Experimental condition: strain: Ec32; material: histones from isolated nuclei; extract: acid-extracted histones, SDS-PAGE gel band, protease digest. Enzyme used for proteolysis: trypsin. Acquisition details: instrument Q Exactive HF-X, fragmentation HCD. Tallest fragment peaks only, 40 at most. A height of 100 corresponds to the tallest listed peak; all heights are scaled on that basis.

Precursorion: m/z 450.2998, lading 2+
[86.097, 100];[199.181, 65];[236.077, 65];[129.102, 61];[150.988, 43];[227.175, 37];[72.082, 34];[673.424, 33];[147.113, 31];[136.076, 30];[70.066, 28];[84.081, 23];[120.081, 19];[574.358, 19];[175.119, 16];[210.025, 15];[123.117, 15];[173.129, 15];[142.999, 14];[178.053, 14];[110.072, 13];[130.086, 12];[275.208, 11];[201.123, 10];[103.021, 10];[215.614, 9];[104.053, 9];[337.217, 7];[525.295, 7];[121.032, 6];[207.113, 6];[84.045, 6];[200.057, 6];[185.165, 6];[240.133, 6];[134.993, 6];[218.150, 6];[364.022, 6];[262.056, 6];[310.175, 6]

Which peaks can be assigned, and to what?
147.113 [y1]; 275.208 [y2]; 574.358 [y5]; 673.424 [y6]; 337.217 [y6(2+)]; 227.175 [b2]; 129.102 [y1-18]; 130.086 [y1-17]; 199.181 [a2]; 72.082 [immonium V]; 84.045 [immonium E-18]; 84.081 [immonium K-17]; 86.097 [immonium L/I]

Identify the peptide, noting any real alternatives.
LLVGLEKK
Conf.: very strong, 98%
Next best: none close